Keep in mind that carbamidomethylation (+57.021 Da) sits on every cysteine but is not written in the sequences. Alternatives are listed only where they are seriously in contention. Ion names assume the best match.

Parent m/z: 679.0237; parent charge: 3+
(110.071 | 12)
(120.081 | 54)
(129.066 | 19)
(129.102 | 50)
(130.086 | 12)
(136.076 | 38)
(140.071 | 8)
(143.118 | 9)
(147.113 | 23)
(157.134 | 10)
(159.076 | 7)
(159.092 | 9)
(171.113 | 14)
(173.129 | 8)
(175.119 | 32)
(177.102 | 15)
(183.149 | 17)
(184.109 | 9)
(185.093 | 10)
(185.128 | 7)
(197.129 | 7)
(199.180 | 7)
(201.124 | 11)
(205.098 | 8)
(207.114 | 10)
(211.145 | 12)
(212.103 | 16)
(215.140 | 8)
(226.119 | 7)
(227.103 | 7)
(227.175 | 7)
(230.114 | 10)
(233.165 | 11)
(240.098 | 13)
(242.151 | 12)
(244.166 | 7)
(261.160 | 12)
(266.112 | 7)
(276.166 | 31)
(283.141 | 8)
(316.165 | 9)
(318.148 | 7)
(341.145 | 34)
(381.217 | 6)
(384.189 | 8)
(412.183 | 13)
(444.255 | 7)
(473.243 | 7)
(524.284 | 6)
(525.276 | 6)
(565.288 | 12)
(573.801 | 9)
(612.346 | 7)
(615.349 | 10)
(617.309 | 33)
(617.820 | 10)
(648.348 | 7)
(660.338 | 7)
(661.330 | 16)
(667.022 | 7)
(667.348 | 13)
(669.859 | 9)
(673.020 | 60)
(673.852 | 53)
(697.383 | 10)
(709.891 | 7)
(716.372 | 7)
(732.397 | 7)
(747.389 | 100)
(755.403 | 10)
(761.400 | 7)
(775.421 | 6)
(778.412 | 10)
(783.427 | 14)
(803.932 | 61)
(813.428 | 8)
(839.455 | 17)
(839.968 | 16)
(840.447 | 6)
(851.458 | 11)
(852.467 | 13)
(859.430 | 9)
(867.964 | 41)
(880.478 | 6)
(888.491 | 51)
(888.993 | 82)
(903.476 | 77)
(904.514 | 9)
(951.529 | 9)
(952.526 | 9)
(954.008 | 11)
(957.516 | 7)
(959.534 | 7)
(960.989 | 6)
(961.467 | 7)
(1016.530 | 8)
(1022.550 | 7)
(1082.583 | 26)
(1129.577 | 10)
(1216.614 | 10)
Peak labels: 175.119 -> y1 | 276.166 -> y2 | 525.276 -> y8²⁺ | 573.801 -> y9²⁺ | 617.309 -> y10²⁺ | 673.852 -> y11²⁺ | 747.389 -> y12²⁺ | 803.932 -> y13²⁺ | 839.455 -> y14²⁺ | 867.964 -> y15²⁺ | 903.476 -> y16²⁺ | 954.008 -> y17²⁺ | 230.114 -> b2 | 961.467 -> y7-NH3 | 1129.577 -> y9-NH3 | 565.288 -> y9-NH3²⁺ | 1216.614 -> y10-NH3 | 859.430 -> y15-NH3²⁺ | 212.103 -> b2-H2O | 283.141 -> b3-H2O | 341.145 -> b4-NH3 | 412.183 -> b5-NH3 | 524.284 -> b6-H2O | 673.020 -> precursor-H2O³⁺ | 129.066 -> internal AG | 157.134 -> internal AL-CO | 173.129 -> internal IS-CO | 185.093 -> internal SP | 185.128 -> internal AL | 199.180 -> internal LI-CO | 201.124 -> internal IS | 227.175 -> internal LI | 233.165 -> internal LF-CO | 242.151 -> internal GAL | 261.160 -> internal LF | 120.081 -> Imm-F
Best candidate: QTAGALFISPALIRCCTR
Probability correct: 0.99
Error: -0.5 ppm | Measured neutral mass: 2034.049 Da | Residues the ladder does not order: A11-C16

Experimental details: Conditions of this sample: run type: standard. Fragmentation type: HCD. Sample: chemically synthesised peptides.